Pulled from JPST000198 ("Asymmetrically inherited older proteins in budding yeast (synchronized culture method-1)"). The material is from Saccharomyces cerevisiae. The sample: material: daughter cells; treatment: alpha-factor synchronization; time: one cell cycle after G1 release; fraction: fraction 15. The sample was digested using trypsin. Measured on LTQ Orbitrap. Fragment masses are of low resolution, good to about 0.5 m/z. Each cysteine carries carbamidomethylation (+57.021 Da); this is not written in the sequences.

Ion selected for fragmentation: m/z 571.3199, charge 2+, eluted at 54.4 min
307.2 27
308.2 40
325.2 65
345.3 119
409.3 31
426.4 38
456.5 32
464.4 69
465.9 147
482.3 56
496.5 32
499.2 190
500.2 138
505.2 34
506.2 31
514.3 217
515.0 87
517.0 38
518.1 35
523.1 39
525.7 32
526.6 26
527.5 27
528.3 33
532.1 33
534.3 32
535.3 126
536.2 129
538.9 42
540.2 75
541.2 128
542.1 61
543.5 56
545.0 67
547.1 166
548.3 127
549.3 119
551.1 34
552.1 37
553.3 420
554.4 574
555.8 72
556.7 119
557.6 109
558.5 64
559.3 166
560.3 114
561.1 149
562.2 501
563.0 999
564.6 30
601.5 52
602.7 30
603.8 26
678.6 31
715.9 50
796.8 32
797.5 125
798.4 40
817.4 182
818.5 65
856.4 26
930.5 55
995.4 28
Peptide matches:
#1 NPITDHLPTK(+6) (99%)
Mass error: +1.6 ppm | Source protein: Ribosomal RNA small subunit methyltransferase NEP1 (EMG1, Q06287) | Order not shown by the fragments: L7-K10
Peak identities: {"p-H2O++": 562.2, "y(9)++": 514.3, "y(7)": 817.4, "y(8)++": 465.9, "b(5)": 541.2, "y(4)": 464.4, "y(7) isotope": 818.5, "b(3)": 325.2, "b(5) isotope": 542.1, "y(8)": 930.5, "y(5)": 601.5, "b(3)-NH3": 308.2, "b(4)": 426.4, "b(3)-H2O": 307.2}